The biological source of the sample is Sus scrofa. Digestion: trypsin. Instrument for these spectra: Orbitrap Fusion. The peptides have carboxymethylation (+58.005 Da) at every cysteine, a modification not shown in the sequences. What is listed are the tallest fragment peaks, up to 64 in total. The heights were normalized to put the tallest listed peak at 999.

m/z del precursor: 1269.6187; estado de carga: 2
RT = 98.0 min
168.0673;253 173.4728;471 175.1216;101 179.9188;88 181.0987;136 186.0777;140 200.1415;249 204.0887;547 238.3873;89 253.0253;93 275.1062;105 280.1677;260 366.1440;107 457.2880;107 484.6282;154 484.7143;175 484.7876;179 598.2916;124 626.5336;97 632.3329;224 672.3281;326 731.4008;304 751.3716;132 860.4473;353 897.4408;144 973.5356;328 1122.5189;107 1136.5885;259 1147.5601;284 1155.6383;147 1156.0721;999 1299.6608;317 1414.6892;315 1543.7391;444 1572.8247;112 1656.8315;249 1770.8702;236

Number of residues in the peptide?
21 amino acid residues.

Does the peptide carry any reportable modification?
Yes. Modification list: deamidation on N11.

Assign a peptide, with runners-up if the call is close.
NIPTVNENLEN(deam)YYLEVNELEK, 0.99

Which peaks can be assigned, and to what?
200.1415 a_2, 632.3329 y_5, 731.4008 y_6, 751.3716 b_7-NH3, 860.4473 y_7, 973.5356 y_8, 1136.5885 y_9, 1147.5601 y_19-NH3++, 1156.0721 y_19++, 1299.6608 y_10, 1414.6892 y_11, 1543.7391 y_12, 1656.8315 y_13, 1770.8702 y_14

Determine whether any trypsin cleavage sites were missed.
There are none.

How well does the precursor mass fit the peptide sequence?
The calculated m/z equals 1269.6159; accordingly, the error equals +2.2 ppm.

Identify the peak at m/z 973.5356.
The signal at m/z 973.5356 is annotated y_8: the last 8 residues (LEVNELEK), charge 1+.